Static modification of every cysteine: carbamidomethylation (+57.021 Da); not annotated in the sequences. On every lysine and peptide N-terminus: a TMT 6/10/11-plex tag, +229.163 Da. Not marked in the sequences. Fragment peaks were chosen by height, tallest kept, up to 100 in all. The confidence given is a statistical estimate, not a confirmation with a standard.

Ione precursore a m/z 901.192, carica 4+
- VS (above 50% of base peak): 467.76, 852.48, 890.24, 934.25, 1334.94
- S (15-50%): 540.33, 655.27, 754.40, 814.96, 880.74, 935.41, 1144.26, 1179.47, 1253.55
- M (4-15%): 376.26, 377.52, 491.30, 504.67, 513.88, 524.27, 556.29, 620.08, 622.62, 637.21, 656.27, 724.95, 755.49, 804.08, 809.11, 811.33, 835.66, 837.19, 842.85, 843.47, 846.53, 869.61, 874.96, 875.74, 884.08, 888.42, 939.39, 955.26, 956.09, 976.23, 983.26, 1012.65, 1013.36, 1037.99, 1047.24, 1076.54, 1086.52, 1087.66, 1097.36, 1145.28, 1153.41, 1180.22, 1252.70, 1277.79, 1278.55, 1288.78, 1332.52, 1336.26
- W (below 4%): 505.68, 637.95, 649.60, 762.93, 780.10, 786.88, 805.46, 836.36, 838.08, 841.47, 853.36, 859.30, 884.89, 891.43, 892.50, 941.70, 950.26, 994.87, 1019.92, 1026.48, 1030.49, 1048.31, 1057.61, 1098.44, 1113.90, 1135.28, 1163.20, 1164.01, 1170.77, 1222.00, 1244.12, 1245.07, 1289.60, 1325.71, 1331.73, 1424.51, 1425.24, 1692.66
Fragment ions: y(1) 376.26 | y(2) 491.30 | y(5) 837.19 | y(6) 934.25 | y(6)^2 467.76 | y(13)^2 869.61 | y(15)^2 955.26 | y(16)^2 1013.36 | y(18)^2 1144.26 | y(19)^2 1179.47 | y(20)^2 1253.55 | y(24)^2 1424.51 | b(3) 556.29 | b(4) 655.27 | b(5) 754.40 | b(6) 811.33 | b(7) 939.39 | b(8) 1026.48 | b(14) 1692.66 | b(21)^3 814.96 | b(22)^3 852.48 | b(23)^2 1334.94 | b(23)^3 890.24 | b(22)-H2O^3 or b(14)^2 846.53 | y(17)^2 or b(19)-H2O^2 1086.52 | b(4) 13C 656.27 | b(5) 13C 755.49 | y(5) 13C 838.08 | y(6) 13C 935.41
Putative IDs:
  NLVVVGQSAFADFDGDGHMDHLLPGCEDK | very strong
Modified residues: only the fixed ones | Share of listed intensity explained: 64% | Bond coverage: 18 of 28 | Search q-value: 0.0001 | Protein match: T-cell immunomodulatory protein (Itfg1, Q99KW9) | Position in protein: 253-281 | Protein's organism: Mus musculus | Stretches of unproven order: N1-V3, D12-F13, G15-D16, G17-H21, G25-E27

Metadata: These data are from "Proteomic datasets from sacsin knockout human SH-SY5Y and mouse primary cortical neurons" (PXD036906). The sample was prepared from Mus musculus. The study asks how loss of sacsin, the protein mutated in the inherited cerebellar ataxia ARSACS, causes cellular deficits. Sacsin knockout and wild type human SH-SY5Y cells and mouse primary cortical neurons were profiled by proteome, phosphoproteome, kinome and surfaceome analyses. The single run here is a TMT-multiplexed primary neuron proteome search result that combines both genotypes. The proteins had been digested by trypsin. Fragmentation method: CID. Fragment masses are of low resolution, good to about 0.5 m/z.